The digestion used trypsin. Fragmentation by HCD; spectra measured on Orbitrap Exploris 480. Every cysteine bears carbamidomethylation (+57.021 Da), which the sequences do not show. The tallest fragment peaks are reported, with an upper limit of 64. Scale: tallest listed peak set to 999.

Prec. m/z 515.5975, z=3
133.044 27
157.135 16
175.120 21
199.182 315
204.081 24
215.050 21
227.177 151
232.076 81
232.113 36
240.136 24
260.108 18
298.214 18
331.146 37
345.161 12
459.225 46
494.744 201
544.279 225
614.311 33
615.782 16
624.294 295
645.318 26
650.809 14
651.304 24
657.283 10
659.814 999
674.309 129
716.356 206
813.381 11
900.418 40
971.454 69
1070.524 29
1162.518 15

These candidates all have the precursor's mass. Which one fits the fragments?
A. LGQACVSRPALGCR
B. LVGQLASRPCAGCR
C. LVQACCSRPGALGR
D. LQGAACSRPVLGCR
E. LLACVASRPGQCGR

E: LLACVASRPGQCGR.

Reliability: 0.99
Matched peaks:
133.044  immonium C(cam)
175.120  y1
199.182  a2
204.081  int(AC-CO)
227.177  b2
232.076  int(AC)
232.113  int(CV-CO)
260.108  int(CV)
298.214  b3
331.146  int(ACV)
345.161  int(LAC)
459.225  y8++
494.744  y9++
544.279  y10++
615.782  y11-NH3++
624.294  y11++
650.809  y12-H2O++
651.304  y12-NH3++
657.283  y6-NH3
659.814  y12++
674.309  y6
716.356  y13++
813.381  y7-NH3
900.418  y8-NH3
971.454  y9-NH3
1070.524  y10-NH3